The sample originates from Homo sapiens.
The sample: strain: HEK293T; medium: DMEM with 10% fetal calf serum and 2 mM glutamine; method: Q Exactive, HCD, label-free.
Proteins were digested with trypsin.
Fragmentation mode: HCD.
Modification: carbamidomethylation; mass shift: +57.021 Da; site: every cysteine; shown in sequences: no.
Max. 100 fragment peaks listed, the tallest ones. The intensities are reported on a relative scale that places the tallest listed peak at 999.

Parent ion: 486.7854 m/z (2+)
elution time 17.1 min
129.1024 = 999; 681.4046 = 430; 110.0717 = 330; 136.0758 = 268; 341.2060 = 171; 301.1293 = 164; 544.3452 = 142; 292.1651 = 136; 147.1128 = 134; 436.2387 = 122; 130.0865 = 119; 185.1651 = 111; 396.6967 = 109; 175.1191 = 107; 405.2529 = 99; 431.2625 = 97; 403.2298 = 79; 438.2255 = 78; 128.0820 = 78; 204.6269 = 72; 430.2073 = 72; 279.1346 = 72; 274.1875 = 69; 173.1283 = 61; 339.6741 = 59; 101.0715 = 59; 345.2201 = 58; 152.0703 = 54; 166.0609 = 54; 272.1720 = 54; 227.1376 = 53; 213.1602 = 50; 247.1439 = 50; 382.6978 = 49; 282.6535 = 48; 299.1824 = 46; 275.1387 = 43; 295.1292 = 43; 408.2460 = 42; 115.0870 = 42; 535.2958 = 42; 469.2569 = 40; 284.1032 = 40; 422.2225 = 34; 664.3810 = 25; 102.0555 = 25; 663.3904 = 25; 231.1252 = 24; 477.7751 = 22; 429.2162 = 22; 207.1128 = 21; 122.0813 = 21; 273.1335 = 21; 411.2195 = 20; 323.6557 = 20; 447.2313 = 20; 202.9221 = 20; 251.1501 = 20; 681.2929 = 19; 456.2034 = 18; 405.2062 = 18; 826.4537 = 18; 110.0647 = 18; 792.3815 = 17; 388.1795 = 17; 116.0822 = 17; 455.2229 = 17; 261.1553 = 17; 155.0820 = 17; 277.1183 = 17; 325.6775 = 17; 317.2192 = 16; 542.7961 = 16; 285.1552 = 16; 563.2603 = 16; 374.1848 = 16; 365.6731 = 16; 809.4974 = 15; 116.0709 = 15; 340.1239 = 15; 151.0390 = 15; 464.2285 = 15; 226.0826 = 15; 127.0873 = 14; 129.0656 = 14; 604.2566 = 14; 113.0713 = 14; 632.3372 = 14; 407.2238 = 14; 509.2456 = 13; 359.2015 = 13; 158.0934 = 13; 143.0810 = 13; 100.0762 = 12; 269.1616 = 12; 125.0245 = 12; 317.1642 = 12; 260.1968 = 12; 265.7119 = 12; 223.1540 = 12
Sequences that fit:
* YKHINGLK, probability 99%
Mods: none
Error: +1.0 ppm
Intensity explained: 51%
Protein: Zinc finger protein 609 (ZNF609, O15014)
Protein positions: 506-513
Neutral mass: 971.556 Da
Stretches of unproven order: none
Fragment ions: 110.0717 [immonium H], 129.1024 [y1-H2O], 130.0865 [y1-NH3], 136.0758 [immonium Y], 147.1128 [y1], 260.1968 [y2], 275.1387 [b2-NH3], 285.1552 [int. ING], 292.1651 [b2], 317.2192 [y3], 341.2060 [y6++], 405.2529 [y7++], 431.2625 [y4], 477.7751 [precursor-H2O++], 544.3452 [y5], 664.3810 [y6-NH3], 681.4046 [y6], 809.4974 [y7], 826.4537 [b7]